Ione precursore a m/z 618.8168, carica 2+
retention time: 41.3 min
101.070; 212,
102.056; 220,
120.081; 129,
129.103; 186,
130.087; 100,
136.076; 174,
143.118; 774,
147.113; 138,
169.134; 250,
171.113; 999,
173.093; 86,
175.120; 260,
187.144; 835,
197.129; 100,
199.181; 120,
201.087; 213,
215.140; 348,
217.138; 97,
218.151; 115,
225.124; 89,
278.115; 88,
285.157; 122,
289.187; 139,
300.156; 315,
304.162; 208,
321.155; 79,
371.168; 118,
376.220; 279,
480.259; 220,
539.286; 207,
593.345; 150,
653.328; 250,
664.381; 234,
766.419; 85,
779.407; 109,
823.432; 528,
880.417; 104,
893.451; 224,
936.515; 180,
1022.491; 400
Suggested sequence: TLENDAIAAYR
Chance of being right: 0.99
Close rivals: none close
Modifications: none
Chemical formula: C53H85N15O19
Monoisotopic mass: 1235.6146 Da
Precursor mass error: +3.6 ppm
Intensity explained: 35%
Bond coverage: 7 of 10
Protein match: Methionine--tRNA ligase (metG, A0AA87NRE7)
Measured neutral mass: 1235.619 Da
Ions assigned: 187.144 a2+ | 1022.491 y9+ | 215.140 b2+ | 175.120 y1+ | 664.381 y6+ | 893.451 y8+ | 102.056 imm E | 480.259 y4+ | 136.076 imm Y | 593.345 y5+ | 779.407 y7+ | 197.129 b2-H2O+ | 321.155 y2-NH3+
Likely also present: VAELGLNYSAAK [z=2] - 147.113 y1+ | 171.113 b2+ | 218.151 y2+ | 289.187 y3+ | 300.156 b3+ | 376.220 y4+ | 539.286 y5+ | 653.328 y6+ | 823.432 y8+ | 936.515 y9+

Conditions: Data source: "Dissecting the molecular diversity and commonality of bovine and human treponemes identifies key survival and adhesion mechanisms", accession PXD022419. Sample details: material: cell pellet. The digest was prepared with trypsin. MS/MS acquired on Q Exactive.